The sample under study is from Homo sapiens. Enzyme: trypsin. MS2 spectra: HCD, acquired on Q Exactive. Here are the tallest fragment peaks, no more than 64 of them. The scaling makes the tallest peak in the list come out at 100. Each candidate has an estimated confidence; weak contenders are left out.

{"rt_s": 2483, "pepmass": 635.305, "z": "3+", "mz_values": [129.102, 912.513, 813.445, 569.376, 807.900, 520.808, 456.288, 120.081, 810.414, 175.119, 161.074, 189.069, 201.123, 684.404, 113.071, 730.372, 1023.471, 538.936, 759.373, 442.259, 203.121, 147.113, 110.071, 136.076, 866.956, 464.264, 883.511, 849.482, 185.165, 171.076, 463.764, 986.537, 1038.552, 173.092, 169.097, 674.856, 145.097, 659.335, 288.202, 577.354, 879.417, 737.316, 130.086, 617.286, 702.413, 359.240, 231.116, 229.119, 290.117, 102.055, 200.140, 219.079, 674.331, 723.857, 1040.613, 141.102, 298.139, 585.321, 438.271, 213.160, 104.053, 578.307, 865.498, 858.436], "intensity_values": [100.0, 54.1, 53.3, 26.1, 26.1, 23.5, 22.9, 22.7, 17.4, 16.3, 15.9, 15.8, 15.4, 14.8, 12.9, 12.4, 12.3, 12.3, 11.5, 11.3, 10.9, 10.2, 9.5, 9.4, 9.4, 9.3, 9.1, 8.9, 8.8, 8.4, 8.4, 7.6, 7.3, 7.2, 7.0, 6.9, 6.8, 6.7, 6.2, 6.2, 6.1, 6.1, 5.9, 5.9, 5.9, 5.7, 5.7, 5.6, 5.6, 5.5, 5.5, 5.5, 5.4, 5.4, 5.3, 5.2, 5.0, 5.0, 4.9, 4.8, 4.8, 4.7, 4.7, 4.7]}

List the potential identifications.
GMTPAEAEMHFLENAKK, probability 99%

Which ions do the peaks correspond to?
102.055: immonium E, 104.053: immonium M, 110.071: immonium H, 120.081: immonium F, 129.102: y1-H2O, 130.086: y1-NH3, 147.113: y1, 161.074: a2, 189.069: b2, 290.117: b3, 298.139: int PAE, 538.936: y14+++, 659.335: y11++, 684.404: y6-H2O, 702.413: y6, 723.857: y12++, 759.373: y13++, 807.900: y14++, 849.482: y7, 986.537: y8
Probably mixed in: DLKVEDIPLAR (2+), giving 175.119: y1, 229.119: b2, 359.240: y3, 569.376: y5, 585.321: b5, 813.445: y7, 912.513: y8, 1040.613: y9